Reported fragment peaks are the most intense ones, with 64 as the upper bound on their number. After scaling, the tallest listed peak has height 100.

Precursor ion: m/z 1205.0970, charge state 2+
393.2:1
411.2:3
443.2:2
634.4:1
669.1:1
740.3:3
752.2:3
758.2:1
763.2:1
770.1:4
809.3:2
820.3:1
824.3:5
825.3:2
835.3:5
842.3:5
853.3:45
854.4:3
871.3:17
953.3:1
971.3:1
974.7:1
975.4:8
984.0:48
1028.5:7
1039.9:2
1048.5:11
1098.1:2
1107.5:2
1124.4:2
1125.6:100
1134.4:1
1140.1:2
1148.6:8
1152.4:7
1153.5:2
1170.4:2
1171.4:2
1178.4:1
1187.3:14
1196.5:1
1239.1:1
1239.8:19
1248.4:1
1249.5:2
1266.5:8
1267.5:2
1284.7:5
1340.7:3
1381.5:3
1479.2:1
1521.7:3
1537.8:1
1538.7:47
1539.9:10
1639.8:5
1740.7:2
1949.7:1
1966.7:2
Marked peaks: 634.4 y3 +EEK[TMT6plex]; 1028.5 y7; 1125.6 y8 +P; 1239.8 y9 +N; 1340.7 y10 +T; 1538.7 y12 +PT; 1639.8 y13 +T; 1966.7 y16 +PET; 984.0 y16 2+; 1048.5 y17 2+ +E; 1098.1 y18 2+ +V; 1148.6 y19 2+ +T; 443.2 b4; 871.3 b8; 1284.7 b12; 1381.5 b13 +P; 1521.7 y12-NH3; 752.2 b7-H2O; 853.3 b8-H2O; 1152.4 b11-H2O; 1266.5 b12-H2O; 975.4 y16-H2O 2+ or y16-NH3 2+; 854.4 b8-H2O M+1; 1153.5 b11-H2O M+1; 1539.9 y12 M+1
Candidates:
1. [Acetyl]-ATVEPETTPTTNPPPAEEEK[TMT6plex]: 0.99
PTMs: acetylation on the N-terminus and a TMT 6/10/11-plex tag on K20
Chemical formula: C101[13C]4H166N23[15N]O40
Precursor mass error: -0.1 ppm
Backbone bonds with an ion: 11 of 19
Source protein: Eukaryotic translation initiation factor 4E (Eif4e, P63073)
Order not shown by the fragments: P5-T7, P9-T10, P14-E17, E18-K20

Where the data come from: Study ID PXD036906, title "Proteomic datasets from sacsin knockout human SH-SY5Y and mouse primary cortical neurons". Sample organism: Mus musculus. Proteins were proteolysed with trypsin. The fragmentation method was CID. Expect fragment mass errors of up to 0.5 m/z.